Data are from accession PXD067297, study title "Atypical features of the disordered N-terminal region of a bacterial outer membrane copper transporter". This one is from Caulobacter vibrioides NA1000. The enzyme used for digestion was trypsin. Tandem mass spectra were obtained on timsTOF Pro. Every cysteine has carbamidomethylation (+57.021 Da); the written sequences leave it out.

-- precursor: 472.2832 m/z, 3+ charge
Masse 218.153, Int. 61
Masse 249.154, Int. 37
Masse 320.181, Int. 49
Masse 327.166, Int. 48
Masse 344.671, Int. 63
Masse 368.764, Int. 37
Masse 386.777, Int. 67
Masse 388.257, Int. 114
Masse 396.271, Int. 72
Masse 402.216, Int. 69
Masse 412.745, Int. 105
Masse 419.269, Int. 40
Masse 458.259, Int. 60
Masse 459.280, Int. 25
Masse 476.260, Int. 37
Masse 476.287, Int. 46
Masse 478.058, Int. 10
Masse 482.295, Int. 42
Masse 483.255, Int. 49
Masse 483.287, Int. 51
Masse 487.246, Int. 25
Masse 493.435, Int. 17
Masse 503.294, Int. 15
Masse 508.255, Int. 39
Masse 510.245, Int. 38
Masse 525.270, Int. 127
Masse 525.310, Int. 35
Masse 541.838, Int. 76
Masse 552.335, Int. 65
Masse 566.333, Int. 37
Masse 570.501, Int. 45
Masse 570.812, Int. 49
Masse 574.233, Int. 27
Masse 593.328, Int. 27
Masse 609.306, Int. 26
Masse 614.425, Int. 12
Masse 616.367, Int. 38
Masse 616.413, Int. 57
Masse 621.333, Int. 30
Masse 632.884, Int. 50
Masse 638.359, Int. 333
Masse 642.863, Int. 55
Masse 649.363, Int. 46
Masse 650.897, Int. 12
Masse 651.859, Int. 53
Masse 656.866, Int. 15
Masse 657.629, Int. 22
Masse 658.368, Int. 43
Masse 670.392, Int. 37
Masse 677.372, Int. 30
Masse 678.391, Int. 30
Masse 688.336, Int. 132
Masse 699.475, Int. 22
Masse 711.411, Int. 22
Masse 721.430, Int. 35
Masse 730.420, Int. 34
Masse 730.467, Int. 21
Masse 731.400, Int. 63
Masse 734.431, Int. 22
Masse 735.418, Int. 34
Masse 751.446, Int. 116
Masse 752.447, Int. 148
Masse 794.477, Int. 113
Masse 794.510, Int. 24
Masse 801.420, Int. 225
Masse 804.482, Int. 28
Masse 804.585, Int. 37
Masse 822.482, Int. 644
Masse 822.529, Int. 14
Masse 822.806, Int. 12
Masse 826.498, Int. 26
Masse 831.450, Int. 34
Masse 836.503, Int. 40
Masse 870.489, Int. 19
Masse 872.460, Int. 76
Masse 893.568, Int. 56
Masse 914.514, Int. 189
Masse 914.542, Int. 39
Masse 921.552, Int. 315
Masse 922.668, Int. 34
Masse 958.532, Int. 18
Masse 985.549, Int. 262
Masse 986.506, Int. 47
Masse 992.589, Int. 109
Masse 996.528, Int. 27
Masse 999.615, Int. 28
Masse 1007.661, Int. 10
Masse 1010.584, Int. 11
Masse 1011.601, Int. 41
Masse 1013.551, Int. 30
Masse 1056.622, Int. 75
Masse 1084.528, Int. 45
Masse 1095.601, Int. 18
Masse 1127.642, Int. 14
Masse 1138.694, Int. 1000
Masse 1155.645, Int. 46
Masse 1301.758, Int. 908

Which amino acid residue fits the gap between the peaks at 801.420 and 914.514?
With a residue mass of 113.084, leucine or isoleucine (L/I) matches the gap of 113.094.

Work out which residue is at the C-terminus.
Lysine, K.

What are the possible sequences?
LYGVRPDIIAVAK (strong)

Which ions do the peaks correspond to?
218.153,y2
388.257,y4
614.425,y6
826.498,y8
1138.694,y11
1301.758,y12
801.420,b7
914.514,b8
483.287,y9-NH3++
642.863,y12-NH3++
1010.584,b9-NH3
476.260,YGVR internal